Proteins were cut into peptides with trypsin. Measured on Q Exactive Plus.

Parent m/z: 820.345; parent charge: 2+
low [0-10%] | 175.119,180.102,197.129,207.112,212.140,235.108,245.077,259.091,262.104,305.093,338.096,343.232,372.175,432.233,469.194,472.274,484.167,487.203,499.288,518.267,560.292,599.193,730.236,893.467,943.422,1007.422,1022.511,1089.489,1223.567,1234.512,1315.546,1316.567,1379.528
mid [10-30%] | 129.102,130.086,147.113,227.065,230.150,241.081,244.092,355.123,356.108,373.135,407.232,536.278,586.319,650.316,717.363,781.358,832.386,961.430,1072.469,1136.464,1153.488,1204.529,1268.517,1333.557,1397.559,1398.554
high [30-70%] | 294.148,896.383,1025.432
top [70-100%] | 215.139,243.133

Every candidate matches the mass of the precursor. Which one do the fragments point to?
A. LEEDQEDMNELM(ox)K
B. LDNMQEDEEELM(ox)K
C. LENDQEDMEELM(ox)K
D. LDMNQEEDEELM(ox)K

Chosen: A (LEEDQEDMNELM(ox)K).

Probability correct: 99%
Ions assigned: 147.113 (y1); 294.148 (y2); 407.232 (y3); 536.278 (y4); 650.316 (y5); 781.358 (y6); 896.383 (y7); 1025.432 (y8); 1153.488 (y9); 1268.517 (y10); 1397.559 (y11); 243.133 (b2); 372.175 (b3); 487.203 (b4); 129.102 (y1-18); 130.086 (y1-17); 230.150 (y2-64); 343.232 (y3-64); 472.274 (y4-64); 518.267 (y4-18); 586.319 (y5-64); 717.363 (y6-64); 832.386 (y7-64); 961.430 (y8-64); 1007.422 (y8-18); 1089.489 (y9-64); 1136.464 (y9-17); 1333.557 (y11-64); 469.194 (b4-18); 215.139 (a2); 227.065 (internal ED-18); 241.081 (internal EE-18); 244.092 (internal DQ); 245.077 (internal ED); 259.091 (internal EE); 355.123 (internal EDQ-18); 373.135 (internal EDQ); 1398.554 (y11 13C)